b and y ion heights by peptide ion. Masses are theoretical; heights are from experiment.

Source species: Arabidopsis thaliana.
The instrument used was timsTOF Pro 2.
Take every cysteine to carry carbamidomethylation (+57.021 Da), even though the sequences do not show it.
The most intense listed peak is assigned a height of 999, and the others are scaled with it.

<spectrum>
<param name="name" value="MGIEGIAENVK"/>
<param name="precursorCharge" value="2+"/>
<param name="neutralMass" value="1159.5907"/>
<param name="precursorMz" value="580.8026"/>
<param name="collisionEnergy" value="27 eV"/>
<mz_array>302.15 360.22 488.22 489.27 560.30 601.30 673.39 730.41 859.45 972.54 1029.56</mz_array>
<intensity_array>727 543 481 400 497 374 374 932 999 456 461</intensity_array>
<ion>"b3" "y3" "b5" "y4" "y5" "b6" "y6" "y7" "y8" "y9" "y10"</ion>
</spectrum>

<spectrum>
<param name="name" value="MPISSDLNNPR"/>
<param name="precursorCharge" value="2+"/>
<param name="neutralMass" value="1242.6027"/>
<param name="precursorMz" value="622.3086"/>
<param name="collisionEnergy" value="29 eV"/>
<mz_array>229.10 342.18 386.21 429.22 500.26 613.34 728.37 815.40 902.43 1015.52 1112.57</mz_array>
<intensity_array>487 731 650 959 999 73 747 682 934 934 861</intensity_array>
<ion>"b2" "b3" "y3" "b4" "y4" "y5" "y6" "y7" "y8" "y9" "y10"</ion>
</spectrum>

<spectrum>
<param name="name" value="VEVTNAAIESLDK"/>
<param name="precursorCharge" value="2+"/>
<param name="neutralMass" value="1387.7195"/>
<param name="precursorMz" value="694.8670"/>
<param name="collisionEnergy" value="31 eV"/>
<mz_array>328.19 429.23 591.30 614.31 704.38 775.42 846.46 960.50 1061.55 1160.62 1289.66</mz_array>
<intensity_array>532 347 293 562 688 532 443 999 227 407 365</intensity_array>
<ion>"b3" "b4" "y5" "b6" "y6" "y7" "y8" "y9" "y10" "y11" "y12"</ion>
</spectrum>

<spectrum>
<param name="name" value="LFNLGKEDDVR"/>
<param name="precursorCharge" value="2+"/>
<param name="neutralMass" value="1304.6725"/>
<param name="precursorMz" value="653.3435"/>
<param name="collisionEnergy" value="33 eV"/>
<mz_array>274.19 375.20 504.24 633.28 761.38 818.40 931.48 1032.50 1045.53</mz_array>
<intensity_array>741 571 999 727 679 666 401 517 564</intensity_array>
<ion>"y2" "b3" "y4" "y5" "y6" "y7" "y8" "b9" "y9"</ion>
</spectrum>

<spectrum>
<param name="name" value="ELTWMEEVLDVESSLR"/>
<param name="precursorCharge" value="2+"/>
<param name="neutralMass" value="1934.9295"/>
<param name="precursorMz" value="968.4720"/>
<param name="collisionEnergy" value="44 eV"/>
<mz_array>462.27 591.31 661.30 690.38 805.41 918.49 1017.56 1146.60 1275.64 1406.68 1474.68</mz_array>
<intensity_array>423 748 582 264 999 227 325 570 570 472 368</intensity_array>
<ion>"y4" "y5" "b5" "y6" "y7" "y8" "y9" "y10" "y11" "y12" "b12"</ion>
</spectrum>

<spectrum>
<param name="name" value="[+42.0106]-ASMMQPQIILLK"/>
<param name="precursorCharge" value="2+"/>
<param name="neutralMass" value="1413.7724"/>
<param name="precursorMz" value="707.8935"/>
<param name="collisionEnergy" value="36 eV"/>
<mz_array>332.13 463.17 591.23 599.45 727.51 824.56 952.62 1042.51 1083.66</mz_array>
<intensity_array>946 482 329 342 53 999 92 504 408</intensity_array>
<ion>"b3" "b4" "b5" "y5" "y6" "y7" "y8" "b9" "y9"</ion>
</spectrum>

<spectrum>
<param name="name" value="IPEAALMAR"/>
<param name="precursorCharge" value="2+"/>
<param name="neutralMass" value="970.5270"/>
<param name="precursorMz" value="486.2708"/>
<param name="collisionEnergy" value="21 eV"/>
<mz_array>340.19 490.28 561.32 632.35 761.40 858.45</mz_array>
<intensity_array>651 708 617 508 999 685</intensity_array>
<ion>"b3" "y4" "y5" "y6" "y7" "y8"</ion>
</spectrum>